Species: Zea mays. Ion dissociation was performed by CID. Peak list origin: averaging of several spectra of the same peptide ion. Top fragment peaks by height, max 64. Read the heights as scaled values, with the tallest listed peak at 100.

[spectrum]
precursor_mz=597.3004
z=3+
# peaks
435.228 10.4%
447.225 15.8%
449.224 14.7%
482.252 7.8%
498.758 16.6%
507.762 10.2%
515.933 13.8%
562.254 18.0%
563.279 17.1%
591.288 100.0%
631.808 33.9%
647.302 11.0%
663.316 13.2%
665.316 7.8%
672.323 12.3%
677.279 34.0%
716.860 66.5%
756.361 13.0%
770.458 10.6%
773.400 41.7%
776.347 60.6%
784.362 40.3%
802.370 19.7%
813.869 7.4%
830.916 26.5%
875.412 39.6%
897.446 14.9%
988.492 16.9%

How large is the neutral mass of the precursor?
Multiplying (m/z − 1.00728) by 3 gives a neutral mass of 1788.879 Da.

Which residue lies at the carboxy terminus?
Lysine, i.e. K.

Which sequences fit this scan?
1) EDLGIHHIVVDDWNK (0.99)

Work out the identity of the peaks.
447.23 (y3+); 449.22 (b8-H2O++); 498.76 (b9-H2O++); 507.76 (b9++); 515.93 (y13+++); 562.25 (y4+); 563.28 (y9++); 591.29 (precursor-H2O+++); 631.81 (y10++); 647.30 (b6-H2O+); 663.32 (b12-H2O++); 665.32 (b6+); 672.32 (b12++); 677.28 (y5+); 716.86 (y12++); 756.36 (b13-H2O++); 773.40 (y13++); 776.35 (y6+); 784.36 (b7-H2O+); 802.37 (b7+); 813.87 (b14-NH3++); 830.92 (y14++); 875.41 (y7+); 897.45 (b8-H2O+); 988.49 (y8+)